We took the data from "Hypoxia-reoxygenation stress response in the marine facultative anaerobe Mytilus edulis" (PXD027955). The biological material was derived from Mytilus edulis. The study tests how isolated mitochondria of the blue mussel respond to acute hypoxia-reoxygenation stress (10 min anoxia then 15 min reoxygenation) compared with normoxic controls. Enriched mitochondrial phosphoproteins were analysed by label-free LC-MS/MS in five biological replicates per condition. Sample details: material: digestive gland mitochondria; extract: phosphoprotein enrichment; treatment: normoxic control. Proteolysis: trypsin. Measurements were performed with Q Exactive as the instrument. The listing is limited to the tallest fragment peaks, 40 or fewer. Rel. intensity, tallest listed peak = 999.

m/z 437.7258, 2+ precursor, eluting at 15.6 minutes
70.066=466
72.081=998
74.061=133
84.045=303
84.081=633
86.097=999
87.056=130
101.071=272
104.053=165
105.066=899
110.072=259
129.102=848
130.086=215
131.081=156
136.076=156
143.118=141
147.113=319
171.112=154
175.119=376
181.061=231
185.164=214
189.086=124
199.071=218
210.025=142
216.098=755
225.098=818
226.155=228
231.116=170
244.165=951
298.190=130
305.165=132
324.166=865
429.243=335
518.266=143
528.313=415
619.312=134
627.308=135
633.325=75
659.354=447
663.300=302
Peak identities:
- P immonium, 70.07
- V immonium, 72.08
- Q-NH3 immonium, 84.05
- K-NH3 immonium, 84.08
- Q immonium, 101.07
- M immonium, 104.05
- y1-H2O, 129.10
- y1-NH3, 130.09
- y1, 147.11
- b2-NH3, 199.07
- b2, 216.10
- y2-H2O, 226.16
- y2, 244.17
- y4, 429.24
- y5, 528.31
- y6, 659.35
Best match: SQMVGQPK - firm, 99%
Modified residues: none; Monoisotopic mass: 873.4378 Da; Precursor mass error: -0.9 ppm; Share of listed intensity explained: 52%; Backbone bonds with an ion: 5 of 7; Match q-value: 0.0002; Protein: SRGAP (MEDL_34433, A0A8S3SLG4); Position in protein: 80-87; Taxon: Mytilus edulis; Residues whose order the peaks leave open: S1-Q2, G5-Q6